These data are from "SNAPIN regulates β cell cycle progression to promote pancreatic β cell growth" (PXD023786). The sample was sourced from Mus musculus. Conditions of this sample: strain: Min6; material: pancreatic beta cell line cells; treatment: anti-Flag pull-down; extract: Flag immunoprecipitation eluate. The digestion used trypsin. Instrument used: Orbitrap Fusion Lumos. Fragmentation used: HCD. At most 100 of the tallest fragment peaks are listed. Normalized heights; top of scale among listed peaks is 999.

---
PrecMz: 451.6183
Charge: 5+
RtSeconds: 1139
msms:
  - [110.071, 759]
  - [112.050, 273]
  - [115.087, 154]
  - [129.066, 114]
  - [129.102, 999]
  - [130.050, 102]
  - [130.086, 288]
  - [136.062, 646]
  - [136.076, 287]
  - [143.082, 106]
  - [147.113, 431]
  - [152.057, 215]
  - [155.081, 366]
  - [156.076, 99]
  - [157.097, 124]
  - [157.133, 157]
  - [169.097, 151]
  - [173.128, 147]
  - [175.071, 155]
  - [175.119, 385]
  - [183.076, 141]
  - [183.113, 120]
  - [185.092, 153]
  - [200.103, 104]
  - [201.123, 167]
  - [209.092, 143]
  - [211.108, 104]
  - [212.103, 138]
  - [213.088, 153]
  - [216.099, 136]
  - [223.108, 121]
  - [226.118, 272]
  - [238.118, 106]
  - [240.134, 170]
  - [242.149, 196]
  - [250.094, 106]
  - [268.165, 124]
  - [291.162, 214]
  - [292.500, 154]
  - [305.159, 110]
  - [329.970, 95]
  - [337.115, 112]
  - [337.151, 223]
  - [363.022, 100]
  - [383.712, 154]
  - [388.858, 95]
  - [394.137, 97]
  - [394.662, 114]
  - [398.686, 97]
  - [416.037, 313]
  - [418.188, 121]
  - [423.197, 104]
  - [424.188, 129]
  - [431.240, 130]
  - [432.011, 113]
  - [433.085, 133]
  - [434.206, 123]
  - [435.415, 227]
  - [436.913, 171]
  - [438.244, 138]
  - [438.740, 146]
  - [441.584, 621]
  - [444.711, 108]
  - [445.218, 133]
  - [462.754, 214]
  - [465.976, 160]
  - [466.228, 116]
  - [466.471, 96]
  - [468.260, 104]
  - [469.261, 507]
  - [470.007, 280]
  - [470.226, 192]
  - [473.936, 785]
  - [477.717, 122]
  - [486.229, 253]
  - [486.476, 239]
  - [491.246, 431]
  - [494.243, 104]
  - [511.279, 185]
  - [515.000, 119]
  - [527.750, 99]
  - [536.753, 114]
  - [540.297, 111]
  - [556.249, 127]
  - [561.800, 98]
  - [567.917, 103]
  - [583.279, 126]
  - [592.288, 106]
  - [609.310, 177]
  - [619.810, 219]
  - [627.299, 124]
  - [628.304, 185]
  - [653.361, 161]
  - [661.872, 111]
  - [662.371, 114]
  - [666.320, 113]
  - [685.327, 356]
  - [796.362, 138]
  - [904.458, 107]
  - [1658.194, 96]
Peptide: QAISIRDHM(ox)NTSAQGHSQEK
P(correct): 0.90
Modified residues: oxidation on M9
Monoisotopic mass: 2253.0556 Da
Mass error: -0.2 ppm
Cleavages seen: 7 of 19
Source protein: BLOC-1-related complex subunit 8 (Borcs8, Q9D6Y4)
Species: Mus musculus
Fragment annotation: 110.071 -> imm(H), 129.102 -> y1-H2O+, 130.086 -> y1-NH3+, 147.113 -> y1+, 183.076 -> b2-NH3+, 200.103 -> b2+, 383.712 -> b7-H2O++, 398.686 -> y7-NH3++, 477.717 -> y9-NH3++, 486.229 -> y9++, 491.246 -> y4+, 527.750 -> y10-H2O++, 536.753 -> y10++, 583.279 -> b10-NH3++, 628.304 -> y5+, 685.327 -> y6+, 796.362 -> y7-NH3+, 904.458 -> b8-NH3+